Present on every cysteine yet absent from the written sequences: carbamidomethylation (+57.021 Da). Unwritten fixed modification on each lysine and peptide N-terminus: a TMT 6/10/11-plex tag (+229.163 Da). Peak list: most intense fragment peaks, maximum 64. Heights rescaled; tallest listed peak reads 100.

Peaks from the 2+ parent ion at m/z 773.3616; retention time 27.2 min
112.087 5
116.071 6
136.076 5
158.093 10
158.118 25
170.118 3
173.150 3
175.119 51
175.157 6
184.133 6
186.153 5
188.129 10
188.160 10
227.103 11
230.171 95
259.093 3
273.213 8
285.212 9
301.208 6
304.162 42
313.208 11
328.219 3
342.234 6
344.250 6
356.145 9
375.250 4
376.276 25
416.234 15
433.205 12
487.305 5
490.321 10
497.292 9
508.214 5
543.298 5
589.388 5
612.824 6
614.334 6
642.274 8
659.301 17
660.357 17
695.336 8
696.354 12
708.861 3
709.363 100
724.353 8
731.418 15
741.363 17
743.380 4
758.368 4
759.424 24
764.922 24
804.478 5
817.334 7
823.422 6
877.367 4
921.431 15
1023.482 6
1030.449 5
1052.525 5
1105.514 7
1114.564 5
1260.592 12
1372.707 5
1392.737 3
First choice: M[Oxidation]M[Oxidation]TYVPEEER (almost certain)
Modifications: oxidation on M1 and oxidation on M2 | Formula: C62[13C]4H105N14[15N]O23S2 | Error: +2.1 ppm | Matched intensity: 39% | Backbone bonds with an ion: 6 of 9 | Source protein: Torsin-3A (Tor3a, Q9ER38)
Fragment matches: imm(R-NH3) 112.09, imm(Y) 136.08, y1-NH3 158.09, y1 175.12, tag ion 230.17, y2 304.16, int(PEE) 356.15, y3 433.21, y5-NH3 642.27, y5 659.30, b4-CH4SO 724.35, precursor-CH4SO²⁺ 741.36, y6 758.37, b5-CH4SO 823.42, y7 921.43, y9-CH4SO 1105.51

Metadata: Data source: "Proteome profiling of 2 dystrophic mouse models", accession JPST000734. The specimen is from Mus musculus. Sample conditions: strain: C57BL/6 background; material: tibialis anterior muscle; health: mixed: healthy and Duchenne muscular dystrophy models; time: 16 weeks of age; multiplexed genotypes: wild type, mdx, mdx52 (3 mice each); fraction: IEF fraction 35. The peptides result from digestion with trypsin. The fragmentation method was HCD, and the measurements were made on Q Exactive.